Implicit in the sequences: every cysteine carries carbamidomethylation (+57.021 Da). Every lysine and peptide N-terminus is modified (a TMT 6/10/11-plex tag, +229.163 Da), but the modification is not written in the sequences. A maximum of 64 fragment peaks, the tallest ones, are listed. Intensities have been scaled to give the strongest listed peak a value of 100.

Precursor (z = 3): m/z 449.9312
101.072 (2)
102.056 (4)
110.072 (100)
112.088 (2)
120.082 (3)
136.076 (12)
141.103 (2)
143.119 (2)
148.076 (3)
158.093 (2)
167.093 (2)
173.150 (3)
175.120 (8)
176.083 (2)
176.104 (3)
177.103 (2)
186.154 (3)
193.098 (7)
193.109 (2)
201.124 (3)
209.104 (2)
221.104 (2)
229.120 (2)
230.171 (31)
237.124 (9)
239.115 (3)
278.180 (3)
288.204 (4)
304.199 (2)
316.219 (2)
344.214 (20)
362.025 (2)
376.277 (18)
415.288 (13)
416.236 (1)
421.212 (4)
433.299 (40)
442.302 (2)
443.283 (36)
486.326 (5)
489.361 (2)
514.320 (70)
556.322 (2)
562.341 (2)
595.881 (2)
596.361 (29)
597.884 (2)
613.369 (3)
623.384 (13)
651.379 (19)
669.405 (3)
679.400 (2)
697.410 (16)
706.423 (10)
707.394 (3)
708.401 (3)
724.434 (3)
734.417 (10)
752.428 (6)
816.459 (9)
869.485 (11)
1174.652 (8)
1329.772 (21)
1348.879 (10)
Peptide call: NVAHTYGK (confidence 0.99)
Modifications: only the fixed ones | Elemental formula: C55[13C]8H100N14[15N]2O16 | Monoisotopic mass: 1346.7712 Da | Mass error: +0.4 ppm | Matched intensity: 73% | Bond coverage: 7 of 7 | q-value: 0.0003 | Protein: Glutamine synthetase (glnA1, Q0K990) | Location: 247-254 | Measured neutral mass: 1346.772 Da | Peptide ends: one end was not made by the enzyme | Order not fixed by the main ion series: none
Interpreted peaks: 110.072 = immonium H, 136.076 = immonium Y, 209.104 = AH internal, 221.104 = HT-H2O internal, 230.171 = tag ion, 239.115 = HT internal, 316.219 = a1, 344.214 = b1, 376.277 = y1, 415.288 = a2, 433.299 = y2, 443.283 = b2, 486.326 = a3, 514.320 = b3, 596.361 = y3, 623.384 = a4, 651.379 = b4, 679.400 = y4-H2O, 697.410 = y4, 724.434 = a5, 734.417 = b5-H2O, 752.428 = b5, 816.459 = y5-H2O

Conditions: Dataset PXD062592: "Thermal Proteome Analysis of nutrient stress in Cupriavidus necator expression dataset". The sample was sourced from Cupriavidus necator H16. Sample details: strain: H16; material: cells. The proteins underwent trypsin digestion. Instrument: Q Exactive. Charge deconvolution was applied to those fragments whose charge was readable.